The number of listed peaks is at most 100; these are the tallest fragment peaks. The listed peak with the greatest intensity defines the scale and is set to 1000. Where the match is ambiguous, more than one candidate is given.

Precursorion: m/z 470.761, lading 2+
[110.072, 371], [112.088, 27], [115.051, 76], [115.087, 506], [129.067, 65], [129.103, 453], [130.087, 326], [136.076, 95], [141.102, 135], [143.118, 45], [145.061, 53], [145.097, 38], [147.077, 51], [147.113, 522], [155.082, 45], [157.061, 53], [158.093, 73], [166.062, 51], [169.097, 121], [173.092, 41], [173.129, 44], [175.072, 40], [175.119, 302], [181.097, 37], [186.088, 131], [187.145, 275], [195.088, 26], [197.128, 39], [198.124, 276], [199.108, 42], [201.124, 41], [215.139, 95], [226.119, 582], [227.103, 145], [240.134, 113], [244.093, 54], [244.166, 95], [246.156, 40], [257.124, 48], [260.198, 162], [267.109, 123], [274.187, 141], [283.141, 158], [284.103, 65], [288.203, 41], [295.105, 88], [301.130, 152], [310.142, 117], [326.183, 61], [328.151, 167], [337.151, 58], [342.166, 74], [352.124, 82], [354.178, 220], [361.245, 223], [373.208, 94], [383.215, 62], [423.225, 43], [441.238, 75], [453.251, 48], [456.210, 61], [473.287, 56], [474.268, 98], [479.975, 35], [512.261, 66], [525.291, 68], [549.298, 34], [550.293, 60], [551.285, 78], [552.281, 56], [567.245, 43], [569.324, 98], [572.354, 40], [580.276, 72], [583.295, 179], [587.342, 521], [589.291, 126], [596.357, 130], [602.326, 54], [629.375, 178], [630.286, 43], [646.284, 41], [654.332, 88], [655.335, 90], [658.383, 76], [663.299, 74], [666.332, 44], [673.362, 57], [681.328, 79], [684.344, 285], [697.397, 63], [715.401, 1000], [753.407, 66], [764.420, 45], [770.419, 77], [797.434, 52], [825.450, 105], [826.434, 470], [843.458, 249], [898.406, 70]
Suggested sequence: PQGAPETLK 0.99
Mods: none
Formula: C41H69N11O14
Share of listed intensity explained: 56%
Protein: Vascular endothelial zinc finger 1 (VEZF1, Q14119)
Protein positions: 52-60
Organism: Homo sapiens
Measured neutral mass: 939.507 Da
Peak identities:
129.067 internal GA
129.103 y1-H2O
130.087 y1-NH3
141.102 internal AP-CO
147.113 y1
158.093 internal QG-CO
169.097 internal AP
186.088 internal QG
187.145 internal TL-CO
197.128 internal TL-H2O
198.124 a2
199.108 internal PE-CO
215.139 internal TL
226.119 b2
227.103 internal PE
257.124 internal QGA
260.198 y2
283.141 b3
310.142 internal PET-H2O
326.183 a4
328.151 internal PET
337.151 b4-NH3
354.178 b4
361.245 y3
441.238 internal PETL
552.281 a6
580.276 b6
587.342 y5
658.383 y6
681.328 b7
715.401 y7
825.450 y8-H2O
826.434 y8-NH3
843.458 y8

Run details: The origin of the sample is Homo sapiens. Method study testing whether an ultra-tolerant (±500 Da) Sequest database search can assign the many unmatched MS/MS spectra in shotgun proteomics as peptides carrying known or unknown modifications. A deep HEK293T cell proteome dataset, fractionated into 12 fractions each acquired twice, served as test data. Proteins were proteolysed with trypsin. The experiment used HCD for fragmentation.